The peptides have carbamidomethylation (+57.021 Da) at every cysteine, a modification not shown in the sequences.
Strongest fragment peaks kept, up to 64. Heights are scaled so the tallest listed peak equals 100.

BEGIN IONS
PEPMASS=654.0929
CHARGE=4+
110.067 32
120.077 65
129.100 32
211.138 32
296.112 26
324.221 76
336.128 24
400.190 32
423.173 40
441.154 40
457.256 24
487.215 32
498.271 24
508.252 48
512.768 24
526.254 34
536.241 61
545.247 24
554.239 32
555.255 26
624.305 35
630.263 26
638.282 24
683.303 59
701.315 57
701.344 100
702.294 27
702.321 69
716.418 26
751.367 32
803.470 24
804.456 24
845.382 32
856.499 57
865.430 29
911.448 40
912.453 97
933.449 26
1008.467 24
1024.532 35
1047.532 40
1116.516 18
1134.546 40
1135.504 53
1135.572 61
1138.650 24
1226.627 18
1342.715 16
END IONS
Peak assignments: [(120.077, "F immonium"), (129.100, "y1-H2O+"), (336.128, "b3-H2O+"), (512.768, "b9++"), (526.254, "a5+"), (536.241, "b5-H2O+"), (554.239, "b5+"), (624.305, "y11++"), (683.303, "b6-H2O+"), (701.315, "b6+"), (716.418, "y6+"), (911.448, "b8+"), (1024.532, "b9+"), (1116.516, "y10-H2O+"), (1134.546, "y10+")]
Sequence: HTDSLFPILLQTLSDESDEVILK
Match probability: 0.90
Modifications: none; Formula: C117H189N27O40; Matched intensity: 32%; From protein: Protein VAC14 homolog (VAC14, Q08AM6)

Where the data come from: Organism of origin: Homo sapiens. Deep one-shot shotgun proteome profiling of an adult human dermal fibroblast cell line using a two-meter monolithic silica C18 capillary column without prefractionation. Triplicate measurements were merged to build a customised protein database for a project on iPS cells. The peptides result from digestion with trypsin. Instrument = TripleTOF 5600.